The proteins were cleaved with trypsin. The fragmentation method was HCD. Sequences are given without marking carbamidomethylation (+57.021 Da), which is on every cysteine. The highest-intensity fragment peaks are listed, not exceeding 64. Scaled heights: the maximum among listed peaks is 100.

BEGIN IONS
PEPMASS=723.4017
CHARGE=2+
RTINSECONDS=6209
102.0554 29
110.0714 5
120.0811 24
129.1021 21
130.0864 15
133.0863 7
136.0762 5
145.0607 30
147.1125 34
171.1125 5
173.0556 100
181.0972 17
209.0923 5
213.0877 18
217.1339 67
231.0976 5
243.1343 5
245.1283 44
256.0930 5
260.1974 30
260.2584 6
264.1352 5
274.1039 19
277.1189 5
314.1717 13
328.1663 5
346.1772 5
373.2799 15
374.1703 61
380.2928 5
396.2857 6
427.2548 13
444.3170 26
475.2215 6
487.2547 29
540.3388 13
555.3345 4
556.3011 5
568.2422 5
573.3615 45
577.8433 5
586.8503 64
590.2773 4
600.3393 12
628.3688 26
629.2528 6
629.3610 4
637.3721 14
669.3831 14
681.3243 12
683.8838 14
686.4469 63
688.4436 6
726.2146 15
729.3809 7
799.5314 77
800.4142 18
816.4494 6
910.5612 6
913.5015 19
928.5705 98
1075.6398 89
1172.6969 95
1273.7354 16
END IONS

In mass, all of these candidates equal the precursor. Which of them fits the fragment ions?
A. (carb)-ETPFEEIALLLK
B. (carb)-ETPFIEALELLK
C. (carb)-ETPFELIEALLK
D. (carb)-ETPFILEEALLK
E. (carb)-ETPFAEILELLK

C, (carb)-ETPFELIEALLK. Matched b and y ions by option: 12 for A, 12 for B, 15 for C, 13 for D and 11 for E.

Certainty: 99%
Matched peaks:
  147.1125 y1
  260.1974 y2
  373.2799 y3
  444.3170 y4
  573.3615 y5
  686.4469 y6
  799.5314 y7
  928.5705 y8
  1075.6398 y9
  1172.6969 y10
  586.8503 y10 2+
  1273.7354 y11
  637.3721 y11 2+
  173.0556 b1
  274.1039 b2
  129.1021 y1-H2O
  130.0864 y1-NH3
  910.5612 y8-H2O
  577.8433 y10-H2O 2+
  628.3688 y11-H2O 2+
  256.0930 b2-H2O
  629.2528 b5-H2O
  145.0607 a1
  217.1339 internal-PF-CO
  243.1343 internal-EL
  245.1283 internal-PF
  277.1189 internal-FE
  314.1717 internal-IEA
  328.1663 internal-TPF-H2O
  346.1772 internal-TPF
  374.1703 internal-PFE
  427.2548 internal-LIEA
  475.2215 internal-TPFE
  487.2547 internal-PFEL
  600.3393 internal-PFELI
  729.3809 internal-PFELIE
  102.0554 E immonium
  120.0811 F immonium